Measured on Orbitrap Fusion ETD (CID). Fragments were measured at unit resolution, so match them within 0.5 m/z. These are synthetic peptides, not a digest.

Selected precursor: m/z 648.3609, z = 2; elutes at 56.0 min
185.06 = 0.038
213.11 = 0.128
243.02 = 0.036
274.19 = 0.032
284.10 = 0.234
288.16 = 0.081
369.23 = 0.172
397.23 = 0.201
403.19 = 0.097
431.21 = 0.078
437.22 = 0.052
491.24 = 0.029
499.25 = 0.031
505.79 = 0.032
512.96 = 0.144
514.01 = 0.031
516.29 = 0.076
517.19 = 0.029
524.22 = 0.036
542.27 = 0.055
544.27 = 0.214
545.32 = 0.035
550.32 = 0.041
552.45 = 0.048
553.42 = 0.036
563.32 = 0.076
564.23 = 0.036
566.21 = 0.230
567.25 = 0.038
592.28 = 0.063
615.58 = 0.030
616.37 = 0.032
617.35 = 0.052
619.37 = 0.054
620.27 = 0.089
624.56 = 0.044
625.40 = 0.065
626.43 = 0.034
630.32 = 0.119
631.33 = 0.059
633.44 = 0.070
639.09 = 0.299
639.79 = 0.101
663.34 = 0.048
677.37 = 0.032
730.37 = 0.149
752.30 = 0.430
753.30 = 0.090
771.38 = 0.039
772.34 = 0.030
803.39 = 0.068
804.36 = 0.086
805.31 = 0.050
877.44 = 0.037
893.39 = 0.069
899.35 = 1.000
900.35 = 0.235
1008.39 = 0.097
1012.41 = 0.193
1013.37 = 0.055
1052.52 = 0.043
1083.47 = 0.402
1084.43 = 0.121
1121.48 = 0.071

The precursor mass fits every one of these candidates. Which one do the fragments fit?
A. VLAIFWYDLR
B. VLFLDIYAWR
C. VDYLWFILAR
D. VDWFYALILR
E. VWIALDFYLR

A, VLAIFWYDLR. Series b and y, matched ions: 16 for A, 4 for B, 6 for C, 4 for D and 4 for E.

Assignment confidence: near certain, 99%
Interpreted peaks: 899.35 (y6) | 752.30 (y5) | 1083.47 (y8) | 639.09 (precursor-H2O²⁺) | 900.35 (y6 isotope) | 284.10 (b3) | 566.21 (y4) | 544.27 (b5) | 397.23 (b4) | 1012.41 (y7) | 369.23 (a4) | 730.37 (b6) | 213.11 (b2) | 1084.43 (y8 isotope) | 1008.39 (b8) | 403.19 (y3) | 753.30 (y5 isotope) | 288.16 (y2) | 516.29 (a5) | 1121.48 (b9) | 893.39 (b7) | 1013.37 (y7 isotope) | 542.27 (y8²⁺) | 567.25 (y4 isotope) | 185.06 (a2) | 545.32 (b5 isotope)